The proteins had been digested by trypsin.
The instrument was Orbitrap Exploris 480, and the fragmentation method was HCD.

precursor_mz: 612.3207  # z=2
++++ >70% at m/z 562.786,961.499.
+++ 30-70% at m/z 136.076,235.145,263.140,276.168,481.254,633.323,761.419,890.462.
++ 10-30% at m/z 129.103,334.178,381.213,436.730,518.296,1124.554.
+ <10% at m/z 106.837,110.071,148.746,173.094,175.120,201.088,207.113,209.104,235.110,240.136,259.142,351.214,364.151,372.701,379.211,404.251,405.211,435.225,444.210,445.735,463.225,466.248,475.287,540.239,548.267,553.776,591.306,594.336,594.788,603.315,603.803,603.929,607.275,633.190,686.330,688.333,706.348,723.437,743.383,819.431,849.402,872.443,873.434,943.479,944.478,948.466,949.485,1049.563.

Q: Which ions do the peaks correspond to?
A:
  175.12 y1 +R
  276.17 y2 +T
  405.21 y3 +E
  518.30 y4 +I
  633.32 y5 +D
  761.42 y6 +K
  381.21 y6 2+
  890.46 y7 +E
  445.74 y7 2+
  961.50 y8 +A
  481.25 y8 2+
  1124.55 y9 +Y
  562.79 y9 2+
  263.14 b2 +VY
  334.18 b3 +A
  463.23 b4 +E
  706.35 b6 +KD
  819.43 b7 +I
  948.47 b8 +E
  259.14 y2-NH3
  372.70 y6-NH3 2+
  873.43 y7-NH3
  436.73 y7-H2O 2+
  944.48 y8-NH3
  553.78 y9-H2O 2+
  688.33 b6-H2O
  235.15 a2
  435.23 a4
  603.32 p-H2O 2+
  603.80 p-NH3 2+
  173.09 int(AE-CO)
  201.09 int(AE)
  207.11 int(YA-CO)
  235.11 int(YA)
  364.15 int(YAE)
  444.21 int(AEKD)
  136.08 imm. Y

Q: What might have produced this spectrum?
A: VYAEKDIETR
Match confidence: 99%

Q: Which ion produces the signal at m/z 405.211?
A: That's y3 at m/z 405.211, in other words the last 3 residues (ETR), charge 1+.

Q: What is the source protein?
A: ATP-dependent zinc metalloprotease FtsH (ftsH, A0A4P6HID3, Solidesulfovibrio carbinolicus), residues 150 to 159.

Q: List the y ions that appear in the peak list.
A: y1, y2, y3, y4, y5, y6, y7, y8 and y9.